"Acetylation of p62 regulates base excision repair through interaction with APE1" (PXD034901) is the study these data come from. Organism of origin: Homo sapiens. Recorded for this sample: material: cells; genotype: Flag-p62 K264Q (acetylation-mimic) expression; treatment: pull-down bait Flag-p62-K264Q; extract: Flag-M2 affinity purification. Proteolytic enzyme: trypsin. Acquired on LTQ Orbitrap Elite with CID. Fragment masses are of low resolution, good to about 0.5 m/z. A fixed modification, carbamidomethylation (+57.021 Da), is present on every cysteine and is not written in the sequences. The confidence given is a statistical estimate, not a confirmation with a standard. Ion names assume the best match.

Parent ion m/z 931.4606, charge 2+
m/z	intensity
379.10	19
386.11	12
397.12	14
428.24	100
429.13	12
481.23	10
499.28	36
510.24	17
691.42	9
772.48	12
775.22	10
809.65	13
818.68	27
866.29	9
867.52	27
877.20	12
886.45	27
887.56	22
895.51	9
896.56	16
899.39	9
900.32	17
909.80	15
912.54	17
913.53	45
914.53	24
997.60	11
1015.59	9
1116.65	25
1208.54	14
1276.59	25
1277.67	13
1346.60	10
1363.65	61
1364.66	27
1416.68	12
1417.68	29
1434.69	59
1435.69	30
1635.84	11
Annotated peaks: 428.24 = y4 or b4 | 481.23 = b5-H2O | 499.28 = y5 or b5 | 772.48 = y7 | 818.68 = y15++ | 886.45 = y8 | 997.60 = y9-H2O | 1015.59 = y9 | 1116.65 = y10 | 1276.59 = y11 | 1277.67 = y11 iso1 | 1346.60 = b12-NH3 or y12-NH3 | 1363.65 = y12 | 1364.66 = y12 iso1 | 1416.68 = y13-H2O or b13-H2O | 1417.68 = y13-NH3 or b13-NH3 | 1434.69 = y13 | 1435.69 = y13 iso1 | 1635.84 = y15
Suggested sequence: IISNASCTT[Formyl]NCLAPLAK [high, 85%]; alternatively none of these [very low, 15%]
PTMs: formylation on T9
Elemental formula: C77H132N22O27S2
Monoisotopic mass: 1860.9074 Da
Bonds covered: 8 of 16
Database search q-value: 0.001
Precursor neutral mass: 1860.907 Da
Order taken from the database: S3-N4, C11-K17